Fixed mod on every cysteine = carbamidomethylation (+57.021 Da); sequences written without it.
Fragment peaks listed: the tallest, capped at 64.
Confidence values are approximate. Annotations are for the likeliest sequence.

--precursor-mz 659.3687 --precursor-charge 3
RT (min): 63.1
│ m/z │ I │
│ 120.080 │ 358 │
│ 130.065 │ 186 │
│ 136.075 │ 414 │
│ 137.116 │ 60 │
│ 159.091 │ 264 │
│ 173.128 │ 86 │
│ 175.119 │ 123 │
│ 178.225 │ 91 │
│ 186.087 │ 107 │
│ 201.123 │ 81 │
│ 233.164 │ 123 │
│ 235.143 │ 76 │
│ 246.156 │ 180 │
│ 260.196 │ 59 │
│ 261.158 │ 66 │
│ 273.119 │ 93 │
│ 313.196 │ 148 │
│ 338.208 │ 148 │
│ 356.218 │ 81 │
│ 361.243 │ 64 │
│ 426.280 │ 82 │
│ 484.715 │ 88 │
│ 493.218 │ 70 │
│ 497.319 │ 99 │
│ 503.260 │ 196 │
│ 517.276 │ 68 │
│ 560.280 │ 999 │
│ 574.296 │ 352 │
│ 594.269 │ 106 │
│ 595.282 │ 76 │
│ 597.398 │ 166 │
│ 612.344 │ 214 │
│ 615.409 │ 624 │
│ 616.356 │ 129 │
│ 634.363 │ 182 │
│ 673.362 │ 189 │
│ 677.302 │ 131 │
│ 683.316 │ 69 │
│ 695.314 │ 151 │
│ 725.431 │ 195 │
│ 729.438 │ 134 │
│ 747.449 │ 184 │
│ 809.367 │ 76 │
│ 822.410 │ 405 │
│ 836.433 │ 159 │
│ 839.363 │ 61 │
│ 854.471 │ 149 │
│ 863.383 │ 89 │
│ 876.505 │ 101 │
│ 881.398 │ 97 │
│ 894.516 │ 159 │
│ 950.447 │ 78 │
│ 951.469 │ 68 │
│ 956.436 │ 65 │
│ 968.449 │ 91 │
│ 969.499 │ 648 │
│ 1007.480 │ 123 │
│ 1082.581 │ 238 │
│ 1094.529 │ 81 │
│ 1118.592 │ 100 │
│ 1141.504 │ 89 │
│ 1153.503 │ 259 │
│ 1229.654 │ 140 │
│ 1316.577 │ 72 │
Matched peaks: {"120.08": "Imm-F", "137.12": "y1-H2O", "313.20": "y3", "426.28": "y4", "497.32": "y5", "612.34": "y6", "616.36": "b6-H2O", "634.36": "b6", "725.43": "y7", "729.44": "b7-H2O", "747.45": "b7", "854.47": "y8", "876.51": "b8-H2O", "894.52": "b8", "969.50": "y9", "1082.58": "y10", "1229.65": "y11"}
Candidate: EK[Label:13C(6)15N(2)]APSIIFIDELDAIGTK[Label:13C(6)15N(2)] (99%)
Modified residues: a heavy SILAC label on K2 and a heavy SILAC label on K18 | Chemical formula: C77[13C]12H146N16[15N]4O29 | Order taken from the database: E1-I6, G16-K18

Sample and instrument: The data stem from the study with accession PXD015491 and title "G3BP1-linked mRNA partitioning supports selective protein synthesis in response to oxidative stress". The sample material stems from Homo sapiens. Conditions of this sample: strain: PC-3; material: cells; extract: streptavidin pull-down of APEX-biotinylated proteins; silac mix: light empty-vector APEX control and heavy APEX-G3BP1. The proteins underwent trypsin digestion. MS/MS on Orbitrap Fusion Lumos, fragmentation by HCD.